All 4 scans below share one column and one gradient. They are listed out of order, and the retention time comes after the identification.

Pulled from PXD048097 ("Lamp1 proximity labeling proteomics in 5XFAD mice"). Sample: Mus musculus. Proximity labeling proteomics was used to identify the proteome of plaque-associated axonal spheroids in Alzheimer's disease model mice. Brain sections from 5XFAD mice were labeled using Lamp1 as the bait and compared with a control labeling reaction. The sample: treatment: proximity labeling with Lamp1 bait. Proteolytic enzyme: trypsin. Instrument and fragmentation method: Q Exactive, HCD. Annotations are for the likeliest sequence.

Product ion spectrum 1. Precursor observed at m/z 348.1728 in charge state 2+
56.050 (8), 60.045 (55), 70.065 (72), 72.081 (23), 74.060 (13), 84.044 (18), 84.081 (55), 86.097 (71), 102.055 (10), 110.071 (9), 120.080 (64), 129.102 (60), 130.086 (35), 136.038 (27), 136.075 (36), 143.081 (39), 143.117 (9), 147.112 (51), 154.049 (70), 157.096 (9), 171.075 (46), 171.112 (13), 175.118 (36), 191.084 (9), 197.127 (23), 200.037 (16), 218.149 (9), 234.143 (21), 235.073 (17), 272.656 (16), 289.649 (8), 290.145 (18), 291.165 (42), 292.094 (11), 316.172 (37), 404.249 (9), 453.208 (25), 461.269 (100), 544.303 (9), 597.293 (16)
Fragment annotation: y1 +K (147.11); y2 +S (234.14); y3 +G (291.17); y4 +L (404.25); y5 +G (461.27); b2 +SM[+15.9949] (235.07); b3 +G (292.09); y1-H2O (129.10); y1-NH3 (130.09); y6-CH4SO (544.30); b2-CH4SO (171.08); a1 (60.05); p-CH4SO 2+ (316.17); imm K-NH3 (84.08); imm L/I (86.10)
Assignment: SM[+15.9949]GLGSK (0.99)
RT (min): 33.6

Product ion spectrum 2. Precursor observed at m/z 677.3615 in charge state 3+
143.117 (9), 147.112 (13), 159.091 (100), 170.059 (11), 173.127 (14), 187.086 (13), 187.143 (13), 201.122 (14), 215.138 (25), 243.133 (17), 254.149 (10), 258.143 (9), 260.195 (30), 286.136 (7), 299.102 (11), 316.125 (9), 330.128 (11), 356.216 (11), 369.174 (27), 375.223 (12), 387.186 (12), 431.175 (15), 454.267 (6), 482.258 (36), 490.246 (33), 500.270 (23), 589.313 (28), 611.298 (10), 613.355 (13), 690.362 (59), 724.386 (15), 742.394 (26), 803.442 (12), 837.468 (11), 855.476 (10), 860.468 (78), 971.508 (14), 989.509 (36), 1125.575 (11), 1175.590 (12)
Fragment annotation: y1 +K (147.11); y2 +I (260.20); y3 +D (375.22); y4 +D (490.25); y5 +V (589.31); y6 +T (690.36); y7 +L (803.44); y8 +G (860.47); y9 +E (989.51); y10 +W (1175.59); b3 +N[+0.9840]GL (286.14); b4 +T (387.19); b5 +L (500.27); b6 +I (613.36); b7 +E (742.39); b8 +L (855.48); y9-H2O (971.51); b4-H2O (369.17); b5-H2O (482.26); b7-H2O (724.39); b8-H2O (837.47); a3 (258.14); internal TV-CO (173.13); internal LT-CO (187.14); internal TV (201.12); internal LT (215.14); internal IE (243.13); internal WE (316.13); internal VDD (330.13); internal LIE (356.22); internal TVDD (431.18); imm W (159.09)
Assignment: N[+0.9840]GLTLIELWEGLTVDDIK (0.99)
RT (min): 174.5

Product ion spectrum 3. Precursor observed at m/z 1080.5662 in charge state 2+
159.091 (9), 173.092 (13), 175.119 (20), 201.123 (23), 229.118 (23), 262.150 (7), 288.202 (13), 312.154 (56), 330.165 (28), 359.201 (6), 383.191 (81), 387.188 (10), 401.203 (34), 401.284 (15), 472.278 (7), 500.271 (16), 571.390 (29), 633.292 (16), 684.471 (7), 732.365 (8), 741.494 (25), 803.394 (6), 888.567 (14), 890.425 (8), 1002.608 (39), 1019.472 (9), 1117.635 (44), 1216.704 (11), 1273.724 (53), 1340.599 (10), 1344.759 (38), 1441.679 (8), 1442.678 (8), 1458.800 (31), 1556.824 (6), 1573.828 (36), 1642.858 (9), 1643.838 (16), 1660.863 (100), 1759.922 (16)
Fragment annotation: y1 +R (175.12); y2 +L (288.20); y3 +L (401.28); y5 +GL (571.39); y6 +L (684.47); y7 +G (741.49); y8 +F (888.57); y9 +N (1002.61); y10 +D (1117.64); y11 +V (1216.70); y12 +G (1273.72); y13 +A (1344.76); y14 +N (1458.80); y15 +N[+0.9840] (1573.83); y16 +S (1660.86); y17 +V (1759.92); b2 +DL (229.12); b3 +T (330.17); b4 +A (401.20); b5 +V (500.27); y16-H2O (1642.86); y16-NH3 (1643.84); b3-H2O (312.15); b4-H2O (383.19); a2 (201.12); a5 (472.28); internal TA (173.09)
Assignment: DLTAVSN[+0.9840]NAGVDNFGLGLLLR (0.95)
RT (min): 163.2

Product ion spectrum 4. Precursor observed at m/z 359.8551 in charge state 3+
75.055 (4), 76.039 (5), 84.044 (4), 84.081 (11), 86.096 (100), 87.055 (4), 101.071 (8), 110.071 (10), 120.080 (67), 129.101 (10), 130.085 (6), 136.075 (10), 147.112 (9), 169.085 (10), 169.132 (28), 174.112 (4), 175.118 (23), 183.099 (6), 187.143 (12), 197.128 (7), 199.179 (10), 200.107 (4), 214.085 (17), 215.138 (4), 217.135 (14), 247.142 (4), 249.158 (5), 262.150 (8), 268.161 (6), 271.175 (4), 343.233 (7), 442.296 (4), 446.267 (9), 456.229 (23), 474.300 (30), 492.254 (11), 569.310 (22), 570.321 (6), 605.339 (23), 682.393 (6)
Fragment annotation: y1 +R (175.12); y2 +S (262.15); y3 2+ +H (200.11); y4 +G (456.23); y5 +L (569.31); y6 +L (682.39); internal TL-CO (187.14); internal TL-H2O (197.13); internal TL (215.14); imm L/I (86.10); imm H (110.07); imm F (120.08)
Assignment: FM[+15.9949]TLLGHSR (0.99)
RT (min): 63.2